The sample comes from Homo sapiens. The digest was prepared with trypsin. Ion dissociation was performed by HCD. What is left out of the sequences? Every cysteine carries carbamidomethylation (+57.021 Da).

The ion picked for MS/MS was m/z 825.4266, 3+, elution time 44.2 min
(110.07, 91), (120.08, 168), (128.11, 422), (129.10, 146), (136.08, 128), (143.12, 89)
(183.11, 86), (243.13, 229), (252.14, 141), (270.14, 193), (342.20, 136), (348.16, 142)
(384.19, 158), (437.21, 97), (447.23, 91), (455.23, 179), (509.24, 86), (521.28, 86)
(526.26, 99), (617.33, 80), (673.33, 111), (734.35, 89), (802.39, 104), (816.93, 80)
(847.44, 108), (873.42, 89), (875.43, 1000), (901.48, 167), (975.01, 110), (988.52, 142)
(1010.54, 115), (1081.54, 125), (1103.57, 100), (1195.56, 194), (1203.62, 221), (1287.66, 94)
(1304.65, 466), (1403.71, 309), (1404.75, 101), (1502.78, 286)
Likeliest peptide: [+42.0106]-INNAAFEAVVVTNTIPQEDKMK
Est. probability: 99%
Modified residues: acetylation on the N-terminus | Chemical formula: C108H176N28O36S | Matched intensity: 75% | From protein: Ribose-phosphate pyrophosphokinase 2 (PRPS2, P11908) | Position in protein: 261-282
Annotated peaks: y(4) at 521.28; y(7) at 875.43; y(8) at 988.52; y(10) at 1203.62; y(11) at 1304.65; y(12) at 1403.71; y(13) at 1502.78; y(16)(2+) at 901.48; y(17)(2+) at 975.01; y(18)(2+) at 1010.54; b(2) at 270.14; b(3) at 384.19; b(4) at 455.23; b(5) at 526.26; b(6) at 673.33; b(7) at 802.39; b(8) at 873.42; y(1)-H2O at 129.10; b(2)-H2O at 252.14; b(4)-H2O at 437.21; b(5)-NH3 at 509.24; a(1) at 128.11; int(AFE) at 348.16; int(FEAV) at 447.23; imm. F at 120.08